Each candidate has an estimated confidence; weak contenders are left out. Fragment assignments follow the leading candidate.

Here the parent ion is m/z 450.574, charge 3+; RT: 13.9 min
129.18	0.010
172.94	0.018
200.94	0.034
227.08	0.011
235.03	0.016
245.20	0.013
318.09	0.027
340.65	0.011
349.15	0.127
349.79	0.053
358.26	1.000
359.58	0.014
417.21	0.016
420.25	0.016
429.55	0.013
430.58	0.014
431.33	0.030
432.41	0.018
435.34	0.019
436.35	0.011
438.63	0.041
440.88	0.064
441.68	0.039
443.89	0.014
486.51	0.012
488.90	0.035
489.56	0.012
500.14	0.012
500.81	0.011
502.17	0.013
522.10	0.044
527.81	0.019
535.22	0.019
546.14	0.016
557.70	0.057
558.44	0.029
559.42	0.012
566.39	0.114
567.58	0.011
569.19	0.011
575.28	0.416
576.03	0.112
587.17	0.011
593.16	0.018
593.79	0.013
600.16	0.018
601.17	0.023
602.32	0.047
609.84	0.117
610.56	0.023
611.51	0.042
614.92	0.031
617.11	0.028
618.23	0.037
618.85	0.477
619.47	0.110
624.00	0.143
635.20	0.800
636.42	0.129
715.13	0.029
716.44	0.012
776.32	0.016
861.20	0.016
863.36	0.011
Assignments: y6++ = 358.26, b5 = 635.20, y10++ = 618.85, y9++ = 575.28, y6-H2O++ = 349.15, y10-H2O++ = 609.84, y9-H2O++ = 566.39, b10++ = 602.32, y5 = 618.23, b8++ = 488.90, b2 = 200.94, b7++ = 431.33, b5-H2O = 617.11, b5++ = 318.09
First choice: LSYRDPEDKVK
Probability: 99%
Competing matches: -
Modified residues: none
Formula: C59H96N16O20
Calculated monoisotopic mass: 1348.6987 Da
Source protein: Threonine--tRNA ligase (thrS, A0A2T5IQX5)
Organism: Trichococcus patagoniensis
Neutral mass: 1348.700 Da
Residues the ladder does not order: Y3-D5, K9-V10

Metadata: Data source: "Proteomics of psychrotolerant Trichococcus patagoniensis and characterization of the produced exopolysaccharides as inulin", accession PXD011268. This sample is of Trichococcus patagoniensis origin. The study examines cold adaptation in the psychrotolerant bacterium Trichococcus patagoniensis, which grows best at 30 °C but can grow below 0 °C and produces exopolysaccharide in the cold. Proteomes of cells grown at 0 °C and 30 °C were compared in quadruplicate cultures. Each sample was split into 4 gel slices, and the exopolysaccharide was characterised. Experimental condition: strain: DSM 18806T; material: cells; treatment: growth at 30 °C; extract: French press lysate, in-gel tryptic digest; fraction: gel slice b. Enzyme used for proteolysis: trypsin. How were the spectra acquired? On LTQ Orbitrap, using CID. Fragment masses are of low resolution, good to about 0.5 m/z.